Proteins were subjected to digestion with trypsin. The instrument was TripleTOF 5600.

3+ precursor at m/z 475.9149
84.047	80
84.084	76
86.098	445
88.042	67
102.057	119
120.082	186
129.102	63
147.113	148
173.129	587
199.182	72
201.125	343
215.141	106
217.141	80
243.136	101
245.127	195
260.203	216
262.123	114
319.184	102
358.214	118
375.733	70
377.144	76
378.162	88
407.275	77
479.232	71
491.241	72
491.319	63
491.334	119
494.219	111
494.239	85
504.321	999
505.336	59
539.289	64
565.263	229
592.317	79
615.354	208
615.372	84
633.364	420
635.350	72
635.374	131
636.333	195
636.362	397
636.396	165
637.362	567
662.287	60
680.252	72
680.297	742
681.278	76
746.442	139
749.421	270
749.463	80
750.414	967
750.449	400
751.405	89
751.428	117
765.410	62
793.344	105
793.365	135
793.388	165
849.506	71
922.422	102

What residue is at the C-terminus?
The residue is lysine (K).

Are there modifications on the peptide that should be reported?
No, none to report.

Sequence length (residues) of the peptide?
Peptide length = 12 residues.

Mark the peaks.
| m/z | ion |
|---|---|
| 147.113 | y1 |
| 504.321 | y4 |
| 633.364 | y5 |
| 746.442 | y6 |
| 494.219 | b4 |
| 565.263 | b5 |
| 680.297 | b6 |
| 793.365 | b7 |
| 922.422 | b8 |
| 129.102 | y1-H2O |
| 615.354 | y5-H2O |
| 662.287 | b6-H2O |
| 358.214 | internal PFL |
| 86.098 | imm(L/I) |
| 102.057 | imm(E) |
| 120.082 | imm(F) |

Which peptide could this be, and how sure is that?
KYSDADIEPFLK
Chance of being right: 99%

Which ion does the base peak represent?
The peak at m/z 504.321 is assigned to y4, which represents the last 4 residues (PFLK), charge 1+.

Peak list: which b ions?
b4, b5, b6, b7 and b8.

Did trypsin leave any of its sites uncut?
The missed-cleavage count is 1, with no cut after K1.